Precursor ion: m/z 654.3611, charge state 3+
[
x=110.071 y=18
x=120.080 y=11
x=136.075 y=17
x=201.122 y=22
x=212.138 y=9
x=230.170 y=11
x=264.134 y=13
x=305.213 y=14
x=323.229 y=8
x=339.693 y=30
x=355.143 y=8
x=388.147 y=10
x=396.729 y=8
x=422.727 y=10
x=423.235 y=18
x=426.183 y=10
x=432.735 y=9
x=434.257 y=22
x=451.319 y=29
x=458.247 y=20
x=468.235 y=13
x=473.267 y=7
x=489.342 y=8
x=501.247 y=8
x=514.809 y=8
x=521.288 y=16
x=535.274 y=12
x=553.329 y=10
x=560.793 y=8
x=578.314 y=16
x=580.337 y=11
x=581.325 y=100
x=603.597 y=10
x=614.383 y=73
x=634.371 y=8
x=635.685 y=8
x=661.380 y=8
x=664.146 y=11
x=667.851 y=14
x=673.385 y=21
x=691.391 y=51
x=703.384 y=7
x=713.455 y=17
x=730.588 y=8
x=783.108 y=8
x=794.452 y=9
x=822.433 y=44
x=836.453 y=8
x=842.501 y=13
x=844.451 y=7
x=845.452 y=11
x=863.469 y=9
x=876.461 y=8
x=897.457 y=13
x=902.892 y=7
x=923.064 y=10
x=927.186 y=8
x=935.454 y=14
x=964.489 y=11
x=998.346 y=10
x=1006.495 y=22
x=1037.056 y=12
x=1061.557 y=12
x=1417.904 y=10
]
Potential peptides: {"[+304.2071]-EFPPC[+57.0215]AIEVYK[+304.2071]": "almost certain"}
Theoretical neutral mass: 1960.0625 Da
Share of listed intensity explained: 36%
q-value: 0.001
Precursor neutral mass: 1960.061 Da
Residues the ladder does not order: P3-C5
Ion assignments: {"imm. F": 120.08, "imm. Y": 136.08, "cleaved tag": 305.21, "PPC[+57.0215] internal": 355.14, "PPC[+57.0215]A internal": 426.18, "b1": 434.26, "y1": 451.32, "a2": 553.33, "b2": 581.33, "y2": 614.38, "y3": 713.46, "y4": 842.50, "b5": 935.45, "b6": 1006.50}

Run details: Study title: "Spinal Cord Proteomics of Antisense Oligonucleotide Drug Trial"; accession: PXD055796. Sample organism: Homo sapiens. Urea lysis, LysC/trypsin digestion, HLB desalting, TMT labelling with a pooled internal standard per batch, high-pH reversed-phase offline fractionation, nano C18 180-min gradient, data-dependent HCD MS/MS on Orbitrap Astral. Sample details: run type: fraction series; material: spinal cord tissue; extract: high-pH reversed-phase peptide fraction; fraction: 86. The sample was digested using trypsin. Fragment spectra were generated by HCD and measured on Orbitrap Astral.